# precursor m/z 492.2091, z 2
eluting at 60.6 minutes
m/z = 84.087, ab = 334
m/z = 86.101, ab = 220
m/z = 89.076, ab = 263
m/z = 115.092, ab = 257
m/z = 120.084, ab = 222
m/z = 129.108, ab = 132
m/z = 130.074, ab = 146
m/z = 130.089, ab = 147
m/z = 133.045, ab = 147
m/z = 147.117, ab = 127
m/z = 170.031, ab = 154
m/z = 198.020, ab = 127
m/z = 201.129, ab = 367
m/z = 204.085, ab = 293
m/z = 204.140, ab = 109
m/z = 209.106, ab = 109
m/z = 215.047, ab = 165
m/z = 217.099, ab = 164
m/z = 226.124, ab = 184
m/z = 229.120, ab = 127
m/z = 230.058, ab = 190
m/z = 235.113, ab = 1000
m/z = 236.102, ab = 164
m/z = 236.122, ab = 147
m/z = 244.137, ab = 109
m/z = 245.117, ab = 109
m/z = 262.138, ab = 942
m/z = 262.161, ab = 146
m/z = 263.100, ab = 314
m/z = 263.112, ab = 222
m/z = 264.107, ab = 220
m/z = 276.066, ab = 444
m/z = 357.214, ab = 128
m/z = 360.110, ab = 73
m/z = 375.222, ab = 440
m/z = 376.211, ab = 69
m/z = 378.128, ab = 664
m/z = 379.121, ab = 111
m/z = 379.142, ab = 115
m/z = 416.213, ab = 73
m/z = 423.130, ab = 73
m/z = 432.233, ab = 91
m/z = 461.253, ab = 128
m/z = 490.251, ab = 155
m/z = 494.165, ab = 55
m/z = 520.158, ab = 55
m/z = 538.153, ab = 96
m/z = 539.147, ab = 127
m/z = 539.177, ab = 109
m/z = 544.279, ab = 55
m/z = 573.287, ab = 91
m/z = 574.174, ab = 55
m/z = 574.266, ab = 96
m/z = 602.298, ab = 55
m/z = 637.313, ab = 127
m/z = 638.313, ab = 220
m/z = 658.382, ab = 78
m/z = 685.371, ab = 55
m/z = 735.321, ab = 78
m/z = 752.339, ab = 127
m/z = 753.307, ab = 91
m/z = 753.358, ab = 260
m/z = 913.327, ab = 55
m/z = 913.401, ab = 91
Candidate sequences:
1. AC[Carbamidomethyl]DFDIDK 99%
Mods: carbamidomethylation on C2; Calculated monoisotopic mass: 982.4066 Da; Bonds covered: 5 of 7; Precursor neutral mass: 982.404 Da; Order not shown by the fragments: A1-C2, D7-K8
Peak assignments: 262.138 y2+ | 357.214 y3-H2O+ | 375.222 y3+ | 378.128 internal DFD | 423.130 internal C[Carbamidomethyl]DF | 490.251 y4+ | 494.165 b4+ | 538.153 internal C[Carbamidomethyl]DFD | 637.313 y5+ | 735.321 y6-NH3+ | 752.339 y6+

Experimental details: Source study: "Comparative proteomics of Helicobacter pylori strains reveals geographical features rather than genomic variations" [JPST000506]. Experimental condition: organism: Helicobacter pylori. Proteolysis was carried out with trypsin.